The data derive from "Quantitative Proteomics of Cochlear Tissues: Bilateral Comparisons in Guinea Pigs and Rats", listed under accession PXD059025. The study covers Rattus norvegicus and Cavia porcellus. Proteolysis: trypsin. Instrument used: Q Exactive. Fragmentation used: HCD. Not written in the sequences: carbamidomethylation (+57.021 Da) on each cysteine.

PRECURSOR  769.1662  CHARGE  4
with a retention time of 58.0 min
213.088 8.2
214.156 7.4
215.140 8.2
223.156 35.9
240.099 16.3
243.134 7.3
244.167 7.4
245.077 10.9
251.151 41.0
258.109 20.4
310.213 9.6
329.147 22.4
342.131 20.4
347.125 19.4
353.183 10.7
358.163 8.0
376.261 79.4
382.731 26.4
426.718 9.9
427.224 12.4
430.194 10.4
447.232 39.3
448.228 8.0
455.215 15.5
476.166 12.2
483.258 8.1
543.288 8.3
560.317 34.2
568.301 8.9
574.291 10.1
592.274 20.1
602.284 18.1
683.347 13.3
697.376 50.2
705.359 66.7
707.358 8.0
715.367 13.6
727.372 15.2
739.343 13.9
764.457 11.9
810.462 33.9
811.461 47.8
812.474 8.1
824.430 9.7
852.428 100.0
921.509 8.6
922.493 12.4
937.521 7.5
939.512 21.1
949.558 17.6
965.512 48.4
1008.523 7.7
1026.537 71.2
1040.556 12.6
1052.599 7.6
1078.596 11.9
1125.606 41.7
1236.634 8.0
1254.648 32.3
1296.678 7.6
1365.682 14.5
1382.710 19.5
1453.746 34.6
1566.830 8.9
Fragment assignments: 213.09 int(PD), 215.14 int(LT), 223.16 a2, 240.10 int(EQ-H2O), 243.13 int(EI), 245.08 int(DE), 251.15 b2, 258.11 int(EQ), 329.15 int(AEQ), 342.13 int(PDE), 353.18 b6++, 358.16 int(DEI), 426.72 b7++, 430.19 int(TAEQ), 447.23 y4, 455.22 int(IPDE), 483.26 b8++, 543.29 y5-NH3, 560.32 y5, 592.27 b5, 602.28 int(PDEIF), 683.35 y12-NH3++, 697.38 y6, 705.36 b6, 715.37 int(PDEIFL), 727.37 y13++, 810.46 y7, 824.43 a7, 852.43 b7, 937.52 a8, 939.51 y8, 965.51 b8, 1008.52 y9-H2O, 1026.54 y9, 1078.60 b9, 1125.61 y10, 1236.63 y11-H2O, 1254.65 y11, 1365.68 y12-NH3, 1382.71 y12, 1453.75 y13, 1566.83 y14
Hits:
- HIPDEIFLLTAEQIAQEVSELHLSQGR (confidence 0.90)
Mods: none
Chemical formula: C136H217N37O44
Calculated mass: 3072.5880 Da
Precursor mass error: +15.5 ppm
Matched intensity: 74%
Backbone bonds with an ion: 17 of 26
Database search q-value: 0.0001
From protein: Malic enzyme (ME3, H0V442)